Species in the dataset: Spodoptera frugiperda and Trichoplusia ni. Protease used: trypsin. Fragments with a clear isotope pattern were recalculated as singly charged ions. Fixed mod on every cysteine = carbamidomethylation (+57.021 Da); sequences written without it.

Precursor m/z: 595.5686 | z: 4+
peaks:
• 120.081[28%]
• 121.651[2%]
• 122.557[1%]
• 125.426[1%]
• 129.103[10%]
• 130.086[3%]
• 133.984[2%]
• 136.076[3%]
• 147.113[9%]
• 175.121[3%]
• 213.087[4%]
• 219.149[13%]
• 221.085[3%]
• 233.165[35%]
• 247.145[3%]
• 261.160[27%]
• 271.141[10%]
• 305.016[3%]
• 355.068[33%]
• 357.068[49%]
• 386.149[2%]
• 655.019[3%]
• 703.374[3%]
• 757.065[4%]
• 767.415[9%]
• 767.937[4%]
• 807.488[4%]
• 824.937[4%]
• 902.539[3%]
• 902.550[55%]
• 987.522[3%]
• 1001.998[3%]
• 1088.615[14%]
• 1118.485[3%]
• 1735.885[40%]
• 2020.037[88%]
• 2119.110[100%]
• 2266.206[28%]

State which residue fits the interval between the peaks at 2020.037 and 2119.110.
The distance between the peaks is 99.073, which fits the residue mass of valine (V), 99.068.

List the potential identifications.
IFVGNLSDKTTDADLRPLFEK - 99%

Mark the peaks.
y1 at 147.113 | y7 at 902.550 | y9 at 1088.615 | y12 2+ at 703.374 | y13 2+ at 767.415 | y14 2+ at 824.937 | y15 at 1735.885 | y17 3+ at 655.019 | y18 at 2020.037 | y19 at 2119.110 | y20 at 2266.206 | b2 at 261.160 | y1-H2O at 129.103 | y1-NH3 at 130.086 | y18-NH3 2+ at 1001.998 | a2 at 233.165 | int(FV-CO) at 219.149 | int(FV) at 247.145 | int(VGN) at 271.141 | F immonium at 120.081

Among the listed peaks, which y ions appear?
y1, y7, y9, y12, y13, y14, y15, y17, y18, y19 and y20.

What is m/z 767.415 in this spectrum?
m/z 767.415 = y13 2+; the last 13 residues (KTTDADLRPLFEK), charge 2+.